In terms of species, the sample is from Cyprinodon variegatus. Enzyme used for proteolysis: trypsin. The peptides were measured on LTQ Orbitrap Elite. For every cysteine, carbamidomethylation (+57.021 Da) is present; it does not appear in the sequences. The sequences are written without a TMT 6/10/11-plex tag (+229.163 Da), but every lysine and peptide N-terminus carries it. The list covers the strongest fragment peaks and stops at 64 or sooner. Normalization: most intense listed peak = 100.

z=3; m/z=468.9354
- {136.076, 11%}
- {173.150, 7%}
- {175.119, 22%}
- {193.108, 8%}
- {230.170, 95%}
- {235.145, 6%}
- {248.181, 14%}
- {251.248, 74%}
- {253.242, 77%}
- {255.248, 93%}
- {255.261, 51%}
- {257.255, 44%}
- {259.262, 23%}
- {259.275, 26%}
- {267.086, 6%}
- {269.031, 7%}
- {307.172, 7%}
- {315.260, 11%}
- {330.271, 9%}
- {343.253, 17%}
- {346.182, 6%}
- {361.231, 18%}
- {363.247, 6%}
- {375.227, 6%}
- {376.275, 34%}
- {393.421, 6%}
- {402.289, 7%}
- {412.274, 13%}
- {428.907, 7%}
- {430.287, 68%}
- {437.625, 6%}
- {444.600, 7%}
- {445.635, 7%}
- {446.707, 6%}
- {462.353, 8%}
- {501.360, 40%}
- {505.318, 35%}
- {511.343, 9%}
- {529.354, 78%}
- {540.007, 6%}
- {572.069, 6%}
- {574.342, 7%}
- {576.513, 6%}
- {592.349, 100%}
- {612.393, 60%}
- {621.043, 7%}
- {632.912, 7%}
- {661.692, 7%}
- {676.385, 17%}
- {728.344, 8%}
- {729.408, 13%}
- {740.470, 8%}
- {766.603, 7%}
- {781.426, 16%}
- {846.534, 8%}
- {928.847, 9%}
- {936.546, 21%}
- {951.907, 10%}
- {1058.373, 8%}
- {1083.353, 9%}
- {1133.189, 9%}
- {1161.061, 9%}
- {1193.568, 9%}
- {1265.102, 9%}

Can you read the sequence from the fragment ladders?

The precursor appears at m/z 468.9354 with charge 3+; its neutral mass is 1403.784 Da.

Starting from water plus a proton (19.018), the y series reads from the C-terminus:
y1 376.275: +357.257 = K(+229.16)
y2 505.318: +129.043 = E
y3 592.349: +87.031 = S
y4 729.408: +137.059 = H
Difference between MH+ and the last y ion: 675.38 = unidentified residues

Reading from the N-terminal end, the b series starts at a proton (1.007):
b1 343.253: +342.246 = L/I with the terminal +229.16
b2 430.287: +87.034 = S
b3 529.354: +99.067 = V
b4 676.385: +147.031 = M(+15.99)

We match the spectrum to LSVM[+15.9949]HSEK, calculated mass 1403.785 Da. The steps do not tell L from I, so the letters chosen there are not shown by the ladders.

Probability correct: 0.99
Peak annotations: 592.349 -> y3 | 230.170 -> whole tag | 529.354 -> b3 | 430.287 -> b2 | 612.393 -> b4-CH4SO | 501.360 -> a3 | 505.318 -> y2 | 376.275 -> y1 | 343.253 -> b1 | 676.385 -> b4 | 412.274 -> b2-H2O | 729.408 -> y4 | 315.260 -> a1 | 511.343 -> b3-H2O | 402.289 -> a2 | 574.342 -> y3-H2O